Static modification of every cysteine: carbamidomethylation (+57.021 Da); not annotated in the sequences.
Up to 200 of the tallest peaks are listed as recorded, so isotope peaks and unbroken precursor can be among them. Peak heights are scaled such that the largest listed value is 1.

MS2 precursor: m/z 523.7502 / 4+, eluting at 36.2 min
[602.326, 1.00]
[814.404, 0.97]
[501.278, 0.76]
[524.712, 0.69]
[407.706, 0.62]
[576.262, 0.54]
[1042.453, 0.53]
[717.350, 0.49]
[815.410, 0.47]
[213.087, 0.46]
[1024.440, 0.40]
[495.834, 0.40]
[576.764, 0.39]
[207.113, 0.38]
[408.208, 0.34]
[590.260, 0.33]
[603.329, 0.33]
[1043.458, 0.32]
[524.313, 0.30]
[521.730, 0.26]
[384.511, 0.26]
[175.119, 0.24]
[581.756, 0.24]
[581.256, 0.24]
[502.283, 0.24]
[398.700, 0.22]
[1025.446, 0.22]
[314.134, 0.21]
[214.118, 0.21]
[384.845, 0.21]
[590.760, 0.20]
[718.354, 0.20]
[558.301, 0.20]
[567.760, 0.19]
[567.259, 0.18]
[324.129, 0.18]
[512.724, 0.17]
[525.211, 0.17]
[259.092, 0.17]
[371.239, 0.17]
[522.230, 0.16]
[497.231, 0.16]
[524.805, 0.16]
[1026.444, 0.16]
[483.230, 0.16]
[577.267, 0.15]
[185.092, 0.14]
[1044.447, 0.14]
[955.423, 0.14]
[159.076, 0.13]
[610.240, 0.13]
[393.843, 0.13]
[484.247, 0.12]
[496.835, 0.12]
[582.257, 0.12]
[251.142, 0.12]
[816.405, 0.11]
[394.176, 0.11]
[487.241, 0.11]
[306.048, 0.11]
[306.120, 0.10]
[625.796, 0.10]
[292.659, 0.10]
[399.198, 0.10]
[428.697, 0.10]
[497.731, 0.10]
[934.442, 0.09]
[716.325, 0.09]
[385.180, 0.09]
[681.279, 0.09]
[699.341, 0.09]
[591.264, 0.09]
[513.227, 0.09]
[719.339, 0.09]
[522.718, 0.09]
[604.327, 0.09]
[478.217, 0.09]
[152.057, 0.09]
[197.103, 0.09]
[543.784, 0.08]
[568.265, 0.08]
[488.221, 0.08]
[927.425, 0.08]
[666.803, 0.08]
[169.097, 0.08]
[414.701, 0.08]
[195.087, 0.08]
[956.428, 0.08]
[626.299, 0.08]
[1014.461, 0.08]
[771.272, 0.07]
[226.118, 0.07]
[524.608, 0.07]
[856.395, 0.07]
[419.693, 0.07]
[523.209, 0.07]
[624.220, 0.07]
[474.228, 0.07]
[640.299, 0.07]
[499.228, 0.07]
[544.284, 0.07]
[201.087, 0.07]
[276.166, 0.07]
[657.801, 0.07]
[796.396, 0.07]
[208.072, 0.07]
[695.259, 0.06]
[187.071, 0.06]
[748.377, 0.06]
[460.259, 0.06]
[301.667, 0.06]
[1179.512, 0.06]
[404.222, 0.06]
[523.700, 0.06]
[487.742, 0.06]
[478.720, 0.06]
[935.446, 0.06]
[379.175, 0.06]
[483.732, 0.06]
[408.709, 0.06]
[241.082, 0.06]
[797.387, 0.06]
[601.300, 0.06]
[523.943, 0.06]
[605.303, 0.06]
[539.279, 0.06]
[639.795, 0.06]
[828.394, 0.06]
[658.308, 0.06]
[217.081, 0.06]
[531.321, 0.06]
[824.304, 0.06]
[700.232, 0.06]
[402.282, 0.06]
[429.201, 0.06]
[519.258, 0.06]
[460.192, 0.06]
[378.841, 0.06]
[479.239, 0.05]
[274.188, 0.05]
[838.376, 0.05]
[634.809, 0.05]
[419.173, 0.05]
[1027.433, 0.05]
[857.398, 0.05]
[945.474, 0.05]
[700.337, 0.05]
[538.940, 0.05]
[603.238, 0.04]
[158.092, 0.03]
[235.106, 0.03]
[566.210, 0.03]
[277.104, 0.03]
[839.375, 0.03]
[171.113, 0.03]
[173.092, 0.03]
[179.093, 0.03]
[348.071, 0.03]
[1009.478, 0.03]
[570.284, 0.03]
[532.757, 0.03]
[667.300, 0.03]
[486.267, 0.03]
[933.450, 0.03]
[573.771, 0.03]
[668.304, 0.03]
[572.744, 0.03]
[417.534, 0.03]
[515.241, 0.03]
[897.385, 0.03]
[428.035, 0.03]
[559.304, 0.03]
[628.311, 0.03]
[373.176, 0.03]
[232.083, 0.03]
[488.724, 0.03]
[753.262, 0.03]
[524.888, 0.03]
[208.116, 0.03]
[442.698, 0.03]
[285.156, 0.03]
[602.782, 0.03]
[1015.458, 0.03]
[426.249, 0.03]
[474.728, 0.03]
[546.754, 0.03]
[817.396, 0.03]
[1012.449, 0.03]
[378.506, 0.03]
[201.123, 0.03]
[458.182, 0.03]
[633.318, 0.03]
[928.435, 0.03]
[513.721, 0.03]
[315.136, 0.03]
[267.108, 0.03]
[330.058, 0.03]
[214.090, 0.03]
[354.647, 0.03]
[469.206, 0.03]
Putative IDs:
#1 DAHTDRSTASHVPDTPQTR [confident]
Error: -0.6 ppm; Intensity explained: 53%; Bond coverage: 13 of 18; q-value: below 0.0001; Source protein: AMP nucleosidase (SPO3342, Q5LN70); Position in protein: 22-40; Order not shown by the fragments: D1-A2, T4-T8
Ions assigned: 158.09 is y1-NH3, 159.08 is a2, 173.09 is internal TA, 175.12 is y1, 185.09 is internal PD-CO, 187.07 is b2, 213.09 is internal PD, 214.09 is internal PD M+1, 217.08 is internal TD, 226.12 is internal PQ, 251.14 is y4++, 276.17 is y2, 292.66 is y5-H2O++, 301.67 is y5++, 306.12 is b3-H2O, 314.13 is internal PDT, 315.14 is internal PDT M+1, 324.13 is b3, 393.84 is b11+++, 394.18 is b11+++ M+1, 398.70 is y7-H2O++, 399.20 is y7-H2O++ M+1, 404.22 is y3, 407.71 is y7++, 408.21 is y7++ M+1, 408.71 is y7++ M+2, 442.70 is b8++, 469.21 is b9-H2O++, 478.22 is b9++, 478.72 is b9++ M+1, 484.25 is y4-NH3, 501.28 is y4, 502.28 is y4 M+1, 512.72 is b10-H2O++, 513.23 is b10-H2O++ M+1, 521.73 is b10++, 522.23 is b10++ M+1, 581.26 is b11-H2O++, 581.76 is b11-H2O++ M+1, 582.26 is b11-H2O++ M+2, 590.26 is b11++, 590.76 is b11++ M+1, 591.26 is b11++ M+2, 602.33 is y5, 603.33 is y5 M+1, 604.33 is y5 M+2, 639.80 is b12++, 640.30 is b12++ M+1, 699.34 is y6-H2O, 717.35 is y6, 718.35 is y6 M+1, 796.40 is y7-H2O, 814.40 is y7, 815.41 is y7 M+1, 927.43 is a9, 928.44 is a9 M+1, 955.42 is b9, 956.43 is b9 M+1, 1014.46 is a10, 1015.46 is a10 M+1, 1024.44 is b10-H2O, 1025.45 is b10-H2O M+1, 1026.44 is b10-H2O M+2, 1042.45 is b10, 1043.46 is b10 M+1, 1179.51 is b11

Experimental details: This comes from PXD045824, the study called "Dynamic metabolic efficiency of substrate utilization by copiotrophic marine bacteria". The study covers Alteromonas macleodii and Ruegeria pomeroyi DSS-3. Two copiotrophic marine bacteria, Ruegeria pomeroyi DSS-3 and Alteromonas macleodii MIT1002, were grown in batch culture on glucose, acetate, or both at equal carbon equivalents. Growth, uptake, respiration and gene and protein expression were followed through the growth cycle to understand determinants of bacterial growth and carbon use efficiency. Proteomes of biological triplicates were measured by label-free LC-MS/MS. Sample conditions: strain: DSS-3; material: cells; medium: glucose + acetate. Proteins were proteolysed with trypsin. MS/MS acquired on Orbitrap Fusion.